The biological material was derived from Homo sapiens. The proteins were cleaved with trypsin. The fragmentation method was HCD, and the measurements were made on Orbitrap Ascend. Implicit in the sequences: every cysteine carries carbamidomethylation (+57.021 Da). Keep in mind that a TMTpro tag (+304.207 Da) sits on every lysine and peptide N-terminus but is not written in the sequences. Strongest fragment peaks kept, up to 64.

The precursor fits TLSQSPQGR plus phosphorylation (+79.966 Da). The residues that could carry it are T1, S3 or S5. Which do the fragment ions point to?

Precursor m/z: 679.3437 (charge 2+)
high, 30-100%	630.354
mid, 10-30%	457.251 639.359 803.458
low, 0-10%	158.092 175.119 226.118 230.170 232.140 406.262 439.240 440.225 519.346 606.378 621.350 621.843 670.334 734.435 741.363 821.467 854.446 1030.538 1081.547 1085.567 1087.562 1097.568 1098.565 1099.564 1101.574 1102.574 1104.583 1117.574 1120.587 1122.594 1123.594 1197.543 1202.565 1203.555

With the modification at S5, the peptide reads TLSQS(ph)PQGR. Ion(s) b3 at 606.378 and b4 at 734.435: match for S5, no match for S3. ion(s): b1 at 406.262, b2 at 519.346 and b3 at 606.378 | fits: S5 | does not fit: T1.

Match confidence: very high, 99%
Fragment assignments: [(158.092, "y1-17"), (175.119, "y1"), (226.118, "internal-PQ"), (232.140, "y2"), (406.262, "b1"), (439.240, "y4-18"), (440.225, "y4-17"), (457.251, "y4"), (519.346, "b2"), (606.378, "b3"), (630.354, "precursor-98^2+"), (670.334, "precursor-18^2+"), (734.435, "b4"), (741.363, "y7-98"), (803.458, "b5-98"), (854.446, "y8-98")]